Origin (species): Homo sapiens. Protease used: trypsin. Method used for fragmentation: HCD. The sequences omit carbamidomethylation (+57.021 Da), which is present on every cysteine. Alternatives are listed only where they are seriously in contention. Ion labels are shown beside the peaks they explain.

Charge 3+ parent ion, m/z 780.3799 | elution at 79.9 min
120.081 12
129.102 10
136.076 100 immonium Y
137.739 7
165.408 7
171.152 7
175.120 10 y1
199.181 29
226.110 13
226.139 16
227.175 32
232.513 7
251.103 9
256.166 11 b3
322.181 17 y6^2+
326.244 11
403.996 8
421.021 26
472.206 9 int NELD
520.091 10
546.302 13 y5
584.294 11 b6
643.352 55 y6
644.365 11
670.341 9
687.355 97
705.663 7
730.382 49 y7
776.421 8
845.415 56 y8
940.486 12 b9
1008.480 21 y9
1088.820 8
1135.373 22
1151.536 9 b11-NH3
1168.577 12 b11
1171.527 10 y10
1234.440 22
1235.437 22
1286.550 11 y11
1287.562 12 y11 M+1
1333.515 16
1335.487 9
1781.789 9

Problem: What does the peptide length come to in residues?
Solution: 21 residues long.

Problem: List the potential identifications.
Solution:
1. AAIAQELNELDYYDSPSVNAR	99%

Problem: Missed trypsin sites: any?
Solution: No site was missed.

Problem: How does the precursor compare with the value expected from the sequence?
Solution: Theoretical m/z 780.3765; mass error +4.3 ppm.

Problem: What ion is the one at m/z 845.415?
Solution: mz=845.415; ion=y8; description=the last 8 residues (DSPSVNAR), charge 1+

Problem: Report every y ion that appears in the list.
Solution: y1, y5, y6, y7, y8, y9, y10 and y11.